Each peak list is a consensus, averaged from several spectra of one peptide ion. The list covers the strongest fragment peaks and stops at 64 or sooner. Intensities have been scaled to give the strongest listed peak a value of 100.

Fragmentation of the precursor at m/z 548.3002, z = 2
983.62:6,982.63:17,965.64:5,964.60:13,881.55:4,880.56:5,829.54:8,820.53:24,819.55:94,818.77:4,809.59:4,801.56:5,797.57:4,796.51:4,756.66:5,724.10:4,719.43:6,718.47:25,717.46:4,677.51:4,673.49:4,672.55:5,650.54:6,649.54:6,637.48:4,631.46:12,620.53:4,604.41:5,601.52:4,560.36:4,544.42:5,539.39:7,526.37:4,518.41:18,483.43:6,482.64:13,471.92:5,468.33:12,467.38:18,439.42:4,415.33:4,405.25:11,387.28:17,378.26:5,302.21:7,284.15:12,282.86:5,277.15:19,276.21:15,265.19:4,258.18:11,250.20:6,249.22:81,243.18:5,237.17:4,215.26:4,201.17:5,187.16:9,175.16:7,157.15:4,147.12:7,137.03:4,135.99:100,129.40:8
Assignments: 135.99: Y immonium, 147.12: y1, 249.22: a2, 258.18: y2-H2O, 276.21: y2, 277.15: b2, 378.26: b3, 387.28: y3-H2O, 405.25: y3, 518.41: y4, 539.39: prec-H2O²⁺, 560.36: b5-H2O, 631.46: y5, 718.47: y6, 719.43: y6 13C, 801.56: y7-H2O, 819.55: y7, 820.53: b7, 964.60: y8-H2O, 982.63: y8, 983.62: y8 13C
Assignment: LYTSLLEEK [99%]
Calculated monoisotopic mass: 1094.5859 Da
Explained intensity: 66%
Bonds covered: 8 of 8
Residues the ladder does not order: none

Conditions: The specimen is from Zea mays. Fragmentation technique: HCD. Fragment masses are of low resolution, good to about 0.5 m/z.